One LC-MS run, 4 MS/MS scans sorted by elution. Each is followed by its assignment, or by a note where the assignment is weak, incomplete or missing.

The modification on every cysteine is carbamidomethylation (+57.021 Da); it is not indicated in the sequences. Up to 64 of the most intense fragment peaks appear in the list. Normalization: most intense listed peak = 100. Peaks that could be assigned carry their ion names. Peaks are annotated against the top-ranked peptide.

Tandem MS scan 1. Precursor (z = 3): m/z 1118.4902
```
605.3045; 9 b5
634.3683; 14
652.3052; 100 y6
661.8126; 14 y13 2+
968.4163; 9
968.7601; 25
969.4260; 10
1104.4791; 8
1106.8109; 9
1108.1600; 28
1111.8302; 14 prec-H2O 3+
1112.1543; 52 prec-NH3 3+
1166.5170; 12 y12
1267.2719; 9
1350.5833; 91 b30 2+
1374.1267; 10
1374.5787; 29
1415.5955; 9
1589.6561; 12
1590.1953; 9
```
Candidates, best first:
  GYVERPSGSGGSGSGGSGSGYGERPSSGADAGYGER selected as M+2: tentative

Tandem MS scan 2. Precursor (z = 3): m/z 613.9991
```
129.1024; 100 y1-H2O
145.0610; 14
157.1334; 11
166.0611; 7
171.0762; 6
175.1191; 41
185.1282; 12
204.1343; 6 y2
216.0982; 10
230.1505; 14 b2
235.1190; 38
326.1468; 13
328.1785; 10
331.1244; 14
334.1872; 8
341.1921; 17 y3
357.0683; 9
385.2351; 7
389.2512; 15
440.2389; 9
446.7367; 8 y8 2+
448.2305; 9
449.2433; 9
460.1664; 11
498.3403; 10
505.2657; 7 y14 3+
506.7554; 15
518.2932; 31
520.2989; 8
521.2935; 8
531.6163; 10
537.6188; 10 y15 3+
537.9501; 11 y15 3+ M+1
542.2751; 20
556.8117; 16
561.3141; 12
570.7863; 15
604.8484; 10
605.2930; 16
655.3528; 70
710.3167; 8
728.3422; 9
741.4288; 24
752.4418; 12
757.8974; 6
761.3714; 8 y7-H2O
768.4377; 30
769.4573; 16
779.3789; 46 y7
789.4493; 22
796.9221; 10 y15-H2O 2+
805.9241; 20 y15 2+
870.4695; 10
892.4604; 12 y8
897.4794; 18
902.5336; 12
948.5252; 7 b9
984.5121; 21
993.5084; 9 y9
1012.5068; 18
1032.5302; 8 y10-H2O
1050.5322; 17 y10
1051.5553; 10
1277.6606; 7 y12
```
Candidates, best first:
  TKPHVNIGTIGH[Oxidation]IDHGK: fair

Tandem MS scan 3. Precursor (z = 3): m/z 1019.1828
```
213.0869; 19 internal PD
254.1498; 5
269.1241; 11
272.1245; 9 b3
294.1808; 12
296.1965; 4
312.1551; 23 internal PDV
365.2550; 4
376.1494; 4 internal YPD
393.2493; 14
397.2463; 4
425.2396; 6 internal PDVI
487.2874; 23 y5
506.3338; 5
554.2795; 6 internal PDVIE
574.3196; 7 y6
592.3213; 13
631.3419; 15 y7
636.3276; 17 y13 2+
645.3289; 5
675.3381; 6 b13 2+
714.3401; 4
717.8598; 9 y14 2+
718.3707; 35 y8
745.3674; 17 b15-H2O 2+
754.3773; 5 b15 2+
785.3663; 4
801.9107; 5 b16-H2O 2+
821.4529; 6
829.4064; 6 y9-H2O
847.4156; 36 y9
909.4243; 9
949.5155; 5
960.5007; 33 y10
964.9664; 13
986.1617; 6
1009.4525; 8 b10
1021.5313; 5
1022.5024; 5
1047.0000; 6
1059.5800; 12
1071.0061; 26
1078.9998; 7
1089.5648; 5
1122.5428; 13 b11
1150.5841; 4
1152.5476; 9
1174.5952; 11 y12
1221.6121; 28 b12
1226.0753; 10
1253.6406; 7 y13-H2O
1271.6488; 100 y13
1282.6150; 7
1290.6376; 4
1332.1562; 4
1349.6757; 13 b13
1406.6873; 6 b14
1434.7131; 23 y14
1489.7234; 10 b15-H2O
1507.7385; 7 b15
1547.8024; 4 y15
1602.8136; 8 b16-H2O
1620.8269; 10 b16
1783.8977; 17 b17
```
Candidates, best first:
  AEAEGATIEHLVQGTLYPDVIESGSPTAAK selected as M+1: firm
PTMs: none
Theoretical neutral mass: 3053.5193 Da
Bonds covered: 16 of 29
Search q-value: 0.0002
Species: Frankia alni

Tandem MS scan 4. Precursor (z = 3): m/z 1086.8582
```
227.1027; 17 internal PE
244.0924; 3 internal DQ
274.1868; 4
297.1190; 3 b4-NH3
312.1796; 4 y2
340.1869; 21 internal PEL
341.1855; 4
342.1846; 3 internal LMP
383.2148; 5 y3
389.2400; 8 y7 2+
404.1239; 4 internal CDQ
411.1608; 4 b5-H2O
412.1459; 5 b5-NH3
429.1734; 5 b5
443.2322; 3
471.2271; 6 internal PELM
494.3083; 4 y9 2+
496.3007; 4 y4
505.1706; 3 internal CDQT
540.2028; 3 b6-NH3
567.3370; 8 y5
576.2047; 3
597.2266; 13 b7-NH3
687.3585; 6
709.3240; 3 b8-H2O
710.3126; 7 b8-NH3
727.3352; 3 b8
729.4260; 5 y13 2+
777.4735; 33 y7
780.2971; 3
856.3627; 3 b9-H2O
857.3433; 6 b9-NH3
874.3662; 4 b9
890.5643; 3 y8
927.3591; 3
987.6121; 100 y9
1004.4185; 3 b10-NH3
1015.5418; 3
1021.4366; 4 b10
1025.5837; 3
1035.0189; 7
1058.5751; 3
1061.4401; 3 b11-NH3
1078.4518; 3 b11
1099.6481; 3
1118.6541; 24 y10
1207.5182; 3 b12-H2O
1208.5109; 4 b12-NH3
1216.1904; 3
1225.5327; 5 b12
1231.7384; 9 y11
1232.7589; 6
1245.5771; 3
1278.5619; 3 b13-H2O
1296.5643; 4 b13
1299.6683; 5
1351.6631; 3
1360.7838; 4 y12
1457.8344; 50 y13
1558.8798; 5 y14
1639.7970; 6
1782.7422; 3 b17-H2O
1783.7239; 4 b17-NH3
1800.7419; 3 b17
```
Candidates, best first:
  QGAGDQGLM[Oxidation]FGFACDQTPELMPLPIALAHR selected as M+1: firm
PTMs: oxidation on M9
Theoretical neutral mass: 3256.5468 Da
Bonds covered: 19 of 29
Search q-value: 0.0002
Species: Frankia alni

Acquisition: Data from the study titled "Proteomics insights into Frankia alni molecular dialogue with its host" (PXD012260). Material from Frankia alni ACN14a was analysed. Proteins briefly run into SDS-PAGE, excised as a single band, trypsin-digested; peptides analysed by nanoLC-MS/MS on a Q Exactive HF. Experimental condition: strain: ACN14a. Digestion enzyme: trypsin.